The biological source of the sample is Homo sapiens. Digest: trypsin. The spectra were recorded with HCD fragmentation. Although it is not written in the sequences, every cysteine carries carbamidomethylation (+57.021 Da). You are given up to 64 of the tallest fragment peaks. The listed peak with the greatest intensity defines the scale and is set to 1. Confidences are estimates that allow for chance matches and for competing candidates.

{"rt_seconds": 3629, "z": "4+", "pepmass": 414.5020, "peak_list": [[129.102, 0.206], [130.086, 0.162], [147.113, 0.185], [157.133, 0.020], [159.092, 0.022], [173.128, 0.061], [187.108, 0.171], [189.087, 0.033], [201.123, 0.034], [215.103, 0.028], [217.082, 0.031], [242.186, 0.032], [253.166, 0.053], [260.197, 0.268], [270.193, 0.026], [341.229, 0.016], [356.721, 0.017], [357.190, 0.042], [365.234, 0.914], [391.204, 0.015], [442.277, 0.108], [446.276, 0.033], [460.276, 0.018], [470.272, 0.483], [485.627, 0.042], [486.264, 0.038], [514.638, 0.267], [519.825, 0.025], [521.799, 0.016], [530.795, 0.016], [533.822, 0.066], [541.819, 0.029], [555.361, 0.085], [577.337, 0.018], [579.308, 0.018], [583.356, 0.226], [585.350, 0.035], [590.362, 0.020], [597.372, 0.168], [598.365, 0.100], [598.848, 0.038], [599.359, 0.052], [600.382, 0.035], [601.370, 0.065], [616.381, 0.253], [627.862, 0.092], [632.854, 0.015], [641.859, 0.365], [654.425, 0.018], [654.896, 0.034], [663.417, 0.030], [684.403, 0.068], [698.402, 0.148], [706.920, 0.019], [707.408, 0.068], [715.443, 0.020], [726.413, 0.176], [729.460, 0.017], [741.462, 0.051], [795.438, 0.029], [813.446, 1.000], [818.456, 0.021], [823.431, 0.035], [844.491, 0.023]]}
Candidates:
  LSELRVIDLRAELK - 99%
Modified residues: none
Chemical formula: C73H131N21O22
Precursor error: +0.7 ppm
Matched intensity: 49%
Backbone bonds with an ion: 9 of 13
Measured neutral mass: 1653.979 Da
Residues whose order the peaks leave open: L4-I7, A11-E12
Fragment assignments:
129.102  y(1)-H2O
130.086  y(1)-NH3
147.113  y(1)
173.128  a(2)
201.123  b(2)
242.186  y(2)-H2O
260.197  y(2)
341.229  LRA internal
356.721  y(6)-NH3^2
357.190  RAE internal
365.234  y(6)^2
460.276  y(4)
470.272  LRAE internal
485.627  y(12)^3
486.264  SELR internal
514.638  y(13)^3
598.365  b(10)^2
616.381  y(5)
663.417  y(11)^2
698.402  b(12)^2
729.460  y(6)
844.491  y(7)